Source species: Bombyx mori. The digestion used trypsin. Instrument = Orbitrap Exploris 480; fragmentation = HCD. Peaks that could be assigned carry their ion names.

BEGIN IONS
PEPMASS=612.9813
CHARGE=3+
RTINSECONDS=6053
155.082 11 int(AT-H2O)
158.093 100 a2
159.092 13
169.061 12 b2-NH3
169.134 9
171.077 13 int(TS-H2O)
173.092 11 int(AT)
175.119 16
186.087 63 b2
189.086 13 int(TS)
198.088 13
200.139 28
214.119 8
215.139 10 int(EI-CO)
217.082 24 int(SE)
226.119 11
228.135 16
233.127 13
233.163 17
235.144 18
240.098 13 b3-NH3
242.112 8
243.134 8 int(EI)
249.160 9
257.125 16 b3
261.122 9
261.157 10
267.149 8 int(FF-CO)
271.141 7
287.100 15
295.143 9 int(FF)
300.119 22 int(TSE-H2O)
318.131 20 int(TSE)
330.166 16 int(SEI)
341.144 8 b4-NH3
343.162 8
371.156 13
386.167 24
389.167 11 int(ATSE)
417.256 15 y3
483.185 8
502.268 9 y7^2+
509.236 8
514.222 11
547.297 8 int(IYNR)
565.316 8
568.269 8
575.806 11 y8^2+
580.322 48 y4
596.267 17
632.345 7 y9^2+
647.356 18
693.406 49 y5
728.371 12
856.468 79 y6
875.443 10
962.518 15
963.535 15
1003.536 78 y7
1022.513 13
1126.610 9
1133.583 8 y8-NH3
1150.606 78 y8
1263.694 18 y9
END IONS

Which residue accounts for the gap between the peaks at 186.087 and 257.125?
gap=71.038; residue=alanine (A); residue mass=71.037

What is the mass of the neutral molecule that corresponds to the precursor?
With 1.00728 as the proton mass, (m/z − 1.00728) × 3 = 1835.922 Da.

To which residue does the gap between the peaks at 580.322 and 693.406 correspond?
Measured gap 113.084 versus residue mass 113.084: a match to leucine or isoleucine (L/I).

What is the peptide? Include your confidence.
NAATSEIFFYIYNRK
Match probability: 0.99